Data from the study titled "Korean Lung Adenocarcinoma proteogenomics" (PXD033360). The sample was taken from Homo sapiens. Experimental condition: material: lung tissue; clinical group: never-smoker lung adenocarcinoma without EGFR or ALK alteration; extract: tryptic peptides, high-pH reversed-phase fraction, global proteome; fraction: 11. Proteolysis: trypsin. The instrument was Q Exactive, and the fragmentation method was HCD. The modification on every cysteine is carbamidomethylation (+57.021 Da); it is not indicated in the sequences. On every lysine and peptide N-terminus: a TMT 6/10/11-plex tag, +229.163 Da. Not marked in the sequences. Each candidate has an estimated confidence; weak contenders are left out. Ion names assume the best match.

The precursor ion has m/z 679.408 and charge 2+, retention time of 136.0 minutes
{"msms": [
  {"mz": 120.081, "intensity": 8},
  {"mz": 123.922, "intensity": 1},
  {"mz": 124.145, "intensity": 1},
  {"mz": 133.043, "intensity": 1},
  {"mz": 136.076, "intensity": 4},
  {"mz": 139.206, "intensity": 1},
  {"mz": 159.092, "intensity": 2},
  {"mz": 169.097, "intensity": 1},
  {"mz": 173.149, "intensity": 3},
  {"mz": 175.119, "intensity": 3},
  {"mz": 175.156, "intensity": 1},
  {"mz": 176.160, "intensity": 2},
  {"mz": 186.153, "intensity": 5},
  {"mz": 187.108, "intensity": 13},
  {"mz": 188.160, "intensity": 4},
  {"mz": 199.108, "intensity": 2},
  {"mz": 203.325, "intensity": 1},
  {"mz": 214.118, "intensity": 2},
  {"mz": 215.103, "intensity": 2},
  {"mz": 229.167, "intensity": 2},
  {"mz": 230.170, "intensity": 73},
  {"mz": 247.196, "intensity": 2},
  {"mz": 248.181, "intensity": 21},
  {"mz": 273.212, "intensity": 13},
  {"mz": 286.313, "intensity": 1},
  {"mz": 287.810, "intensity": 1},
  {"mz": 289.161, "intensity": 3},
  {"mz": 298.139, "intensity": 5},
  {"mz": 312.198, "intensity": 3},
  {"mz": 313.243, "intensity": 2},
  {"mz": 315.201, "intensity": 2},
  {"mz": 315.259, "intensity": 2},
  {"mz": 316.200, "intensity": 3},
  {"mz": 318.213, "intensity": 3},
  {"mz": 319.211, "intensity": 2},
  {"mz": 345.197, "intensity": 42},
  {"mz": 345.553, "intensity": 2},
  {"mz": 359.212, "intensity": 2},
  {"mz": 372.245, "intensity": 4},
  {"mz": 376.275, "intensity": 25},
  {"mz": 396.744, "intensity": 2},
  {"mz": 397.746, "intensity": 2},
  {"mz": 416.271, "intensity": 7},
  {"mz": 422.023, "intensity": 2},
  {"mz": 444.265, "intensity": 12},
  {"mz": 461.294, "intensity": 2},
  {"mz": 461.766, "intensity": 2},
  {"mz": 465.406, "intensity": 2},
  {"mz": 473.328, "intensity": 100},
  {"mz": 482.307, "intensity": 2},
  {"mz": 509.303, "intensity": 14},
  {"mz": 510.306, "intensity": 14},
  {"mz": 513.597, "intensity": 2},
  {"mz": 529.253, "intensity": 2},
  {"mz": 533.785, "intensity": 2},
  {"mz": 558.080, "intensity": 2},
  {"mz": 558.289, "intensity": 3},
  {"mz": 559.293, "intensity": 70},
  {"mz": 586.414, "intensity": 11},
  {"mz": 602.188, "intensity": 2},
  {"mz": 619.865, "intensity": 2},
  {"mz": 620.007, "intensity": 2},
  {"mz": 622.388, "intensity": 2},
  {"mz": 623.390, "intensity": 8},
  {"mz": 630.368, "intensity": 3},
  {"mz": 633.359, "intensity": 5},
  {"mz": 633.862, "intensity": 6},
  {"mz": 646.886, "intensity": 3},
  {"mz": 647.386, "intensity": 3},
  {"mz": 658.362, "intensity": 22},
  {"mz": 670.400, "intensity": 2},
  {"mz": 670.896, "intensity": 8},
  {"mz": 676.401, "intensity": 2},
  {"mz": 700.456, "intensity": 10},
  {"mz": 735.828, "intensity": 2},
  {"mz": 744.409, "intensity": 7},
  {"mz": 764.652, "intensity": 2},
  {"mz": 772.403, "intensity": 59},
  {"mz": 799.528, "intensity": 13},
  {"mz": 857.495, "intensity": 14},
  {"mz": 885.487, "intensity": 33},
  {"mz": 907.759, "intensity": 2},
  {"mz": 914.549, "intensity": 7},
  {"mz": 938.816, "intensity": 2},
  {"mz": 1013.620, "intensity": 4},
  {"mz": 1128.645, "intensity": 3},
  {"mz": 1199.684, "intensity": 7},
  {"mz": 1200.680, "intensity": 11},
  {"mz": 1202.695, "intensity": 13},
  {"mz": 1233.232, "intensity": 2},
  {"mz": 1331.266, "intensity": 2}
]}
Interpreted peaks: y1 +K (376.275); y2 +P (473.328); y3 +L (586.414); y4 +N (700.456); y5 +V (799.528); y6 +D (914.549); y7 +V (1013.620); b1 +D (345.197); b2 +V (444.265); b3 +D (559.293); b4 +V (658.362); b5 +N (772.403); b6 +L (885.487); a2 (416.271); a4 (630.368); a5 (744.409); a6 (857.495); p-H2O 2+ (670.400); p-NH3 2+ (670.896); VD-CO internal (187.108); VN internal (214.118); VD internal (215.103); cleaved tag (230.170)
Best hit: DVDVNLPK
Chance of being right: 0.99
Also possible: n/a
Modified residues: only the fixed ones
Molecular formula: C55[13C]8H106N12[15N]2O18
Cleavages seen: 7 of 7
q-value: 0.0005
Protein: Neuroblast differentiation-associated protein AHNAK (AHNAK, Q09666)
Observed mass: 1356.801 Da
Termini: one end was not made by the enzyme
Order not fixed by the main ion series: none